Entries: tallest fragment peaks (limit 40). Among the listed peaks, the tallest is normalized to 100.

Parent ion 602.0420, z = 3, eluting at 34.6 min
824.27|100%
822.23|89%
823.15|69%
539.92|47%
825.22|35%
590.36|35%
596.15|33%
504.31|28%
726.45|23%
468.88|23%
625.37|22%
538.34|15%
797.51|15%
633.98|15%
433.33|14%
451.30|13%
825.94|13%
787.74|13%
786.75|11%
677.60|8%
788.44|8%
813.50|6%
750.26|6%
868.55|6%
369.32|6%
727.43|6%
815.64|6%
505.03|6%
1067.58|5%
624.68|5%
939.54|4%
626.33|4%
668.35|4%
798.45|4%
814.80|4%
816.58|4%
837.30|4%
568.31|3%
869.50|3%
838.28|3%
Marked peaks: 369.32 -> b1^2; 433.33 -> y1-18 or b3^2; 451.30 -> y1; 468.88 -> b4^2; 504.31 -> b5^2; 538.34 -> y2; 539.92 -> b6^2; 590.36 -> b7^2; 596.15 -> p-18^3; 625.37 -> y3; 626.33 -> y3 isotope; 633.98 -> b8^2; 668.35 -> b9-18^2; 677.60 -> b9^2; 726.45 -> y4; 727.43 -> y4 isotope; 797.51 -> y5; 798.45 -> y5 isotope; 868.55 -> y6; 869.50 -> y6 isotope; 939.54 -> y7; 1067.58 -> y9
Likeliest peptide: (+304.21)-K(+304.21)GAAAATSSK(+304.21)
How sure: 99%
Mods: a TMTpro tag on the N-terminus, a TMTpro tag on K1 and a TMTpro tag on K10
Calculated monoisotopic mass: 1803.1036 Da
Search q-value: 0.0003
Protein match: Leydig cell tumor 10 kDa protein homolog (C19orf53, Q9UNZ5)
Residues: 87-96

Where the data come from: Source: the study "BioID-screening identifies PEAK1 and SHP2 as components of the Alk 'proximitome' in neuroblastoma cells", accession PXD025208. The specimen is from Homo sapiens. Streptavidin pull-down of biotinylated proteins, on-bead LysC/trypsin digestion, TMTpro 16-plex labelling, high-pH reversed-phase fractionation into 5 fractions; nanoLC C18 on Orbitrap Fusion Lumos, SPS-MS3 reporter quantitation. The sample: strain: neuroblastoma cell line expressing inducible ALK-BirA*; material: cells; extract: streptavidin pull-down of biotinylated proteins. The digestion used trypsin. Mass spectrometer: Orbitrap Fusion Lumos. Fragmentation method: CID. The fragment scans are low resolution (about ±0.5 m/z).